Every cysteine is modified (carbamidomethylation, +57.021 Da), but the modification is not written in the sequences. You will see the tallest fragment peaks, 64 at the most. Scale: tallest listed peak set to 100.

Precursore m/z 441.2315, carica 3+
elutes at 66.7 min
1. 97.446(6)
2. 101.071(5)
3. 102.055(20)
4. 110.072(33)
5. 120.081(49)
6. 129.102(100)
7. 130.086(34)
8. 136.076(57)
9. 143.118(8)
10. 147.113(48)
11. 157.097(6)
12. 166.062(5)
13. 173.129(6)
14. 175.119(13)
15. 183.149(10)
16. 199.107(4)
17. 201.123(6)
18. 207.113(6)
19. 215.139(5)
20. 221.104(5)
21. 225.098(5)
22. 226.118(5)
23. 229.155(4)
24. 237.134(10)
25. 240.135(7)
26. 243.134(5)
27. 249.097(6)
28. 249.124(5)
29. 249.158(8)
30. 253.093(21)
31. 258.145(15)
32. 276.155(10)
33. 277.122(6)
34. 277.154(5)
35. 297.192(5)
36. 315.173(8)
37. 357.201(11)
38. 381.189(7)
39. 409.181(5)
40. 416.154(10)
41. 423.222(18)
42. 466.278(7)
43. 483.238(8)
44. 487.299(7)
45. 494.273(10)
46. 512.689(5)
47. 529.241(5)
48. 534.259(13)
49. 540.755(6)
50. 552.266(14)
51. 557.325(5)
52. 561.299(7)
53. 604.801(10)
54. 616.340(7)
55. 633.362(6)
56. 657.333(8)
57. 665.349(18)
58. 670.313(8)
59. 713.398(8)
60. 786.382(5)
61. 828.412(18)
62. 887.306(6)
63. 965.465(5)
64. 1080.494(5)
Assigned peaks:
mz,ion
129.102,y1-H2O
136.076,immonium Y
120.081,immonium F
147.113,y1
130.086,y1-NH3
110.072,immonium H
253.093,int DH
102.055,immonium E
665.349,y5
423.222,y3
828.412,y6
258.145,y2-H2O
552.266,y4
534.259,y4-H2O
604.801,y9^2+
416.154,int DHY
276.155,y2
494.273,b4
657.333,b5
483.238,y7^2+
249.158,int YL-CO
381.189,int KDH
466.278,a4
540.755,y8^2+
225.098,int DH-CO
243.134,int LE
277.154,int YL
965.465,y7
1080.494,y8
215.139,int LE-CO
529.241,int DHYL
Peptide matches:
1. LKDHYLEFEK: 99%
Elemental formula: C62H92N14O18 | Mass error: +1.0 ppm | Share of listed intensity explained: 73% | Backbone bonds with an ion: 9 of 9 | Organism: Mus musculus | Observed mass: 1320.673 Da | Order not shown by the fragments: none

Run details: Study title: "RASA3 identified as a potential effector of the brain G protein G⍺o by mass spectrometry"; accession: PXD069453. This sample is of Mus musculus origin. The sample: material: whole brain lysate immunoprecipitate; treatment: anti-Gαo IP, GTPγS; dose: 100 µM nucleotide; extract: gel plug in-gel tryptic digest. The proteins were cleaved with trypsin. The measurements used Q Exactive Plus as the mass spectrometer and HCD for fragmentation.